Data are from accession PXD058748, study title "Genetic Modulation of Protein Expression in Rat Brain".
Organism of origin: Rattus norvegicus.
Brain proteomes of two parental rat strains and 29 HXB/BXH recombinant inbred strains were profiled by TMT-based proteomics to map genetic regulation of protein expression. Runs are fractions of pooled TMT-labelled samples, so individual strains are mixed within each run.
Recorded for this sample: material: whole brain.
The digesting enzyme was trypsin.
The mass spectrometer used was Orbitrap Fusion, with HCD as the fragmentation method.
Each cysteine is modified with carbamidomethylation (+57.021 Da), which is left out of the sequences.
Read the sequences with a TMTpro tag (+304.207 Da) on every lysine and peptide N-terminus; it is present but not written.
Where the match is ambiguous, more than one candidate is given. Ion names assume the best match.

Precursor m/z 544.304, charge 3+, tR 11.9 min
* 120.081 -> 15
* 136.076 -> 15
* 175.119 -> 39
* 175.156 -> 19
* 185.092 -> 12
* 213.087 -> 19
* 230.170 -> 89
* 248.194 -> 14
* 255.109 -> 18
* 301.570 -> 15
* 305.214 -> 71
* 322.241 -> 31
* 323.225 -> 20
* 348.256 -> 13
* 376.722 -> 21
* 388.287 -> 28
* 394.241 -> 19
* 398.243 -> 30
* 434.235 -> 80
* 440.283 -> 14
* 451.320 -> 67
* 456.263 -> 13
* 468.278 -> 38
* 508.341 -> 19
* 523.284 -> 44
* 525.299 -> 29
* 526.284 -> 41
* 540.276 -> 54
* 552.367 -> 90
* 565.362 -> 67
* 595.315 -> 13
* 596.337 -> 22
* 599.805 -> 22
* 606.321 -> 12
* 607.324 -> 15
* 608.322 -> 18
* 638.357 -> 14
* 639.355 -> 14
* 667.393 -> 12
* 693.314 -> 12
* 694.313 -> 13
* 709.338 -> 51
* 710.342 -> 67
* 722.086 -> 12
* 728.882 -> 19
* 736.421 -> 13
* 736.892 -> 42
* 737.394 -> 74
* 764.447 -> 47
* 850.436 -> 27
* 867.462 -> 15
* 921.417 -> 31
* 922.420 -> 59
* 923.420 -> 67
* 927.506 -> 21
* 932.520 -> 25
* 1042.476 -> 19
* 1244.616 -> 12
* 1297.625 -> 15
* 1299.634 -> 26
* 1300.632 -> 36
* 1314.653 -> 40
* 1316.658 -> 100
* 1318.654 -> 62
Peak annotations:
immonium Y 136.076
tag ion 305.214
b4²⁺ 376.722
b5²⁺ 434.235
a1 440.283
y1 451.320
b1 468.278
b2 525.299
b7²⁺ 540.276
y2 552.367
b3 596.337
y3 667.393
y4 764.447
b5-NH3 850.436
b5 867.462
Peptide: YGARDPDTK
Conf.: very high, 99%
Competing matches: none
Modified residues: only the fixed ones | Calculated mass: 1629.8972 Da | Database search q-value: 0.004 | Protein's organism: Rattus norvegicus | Measured neutral mass: 1629.890 Da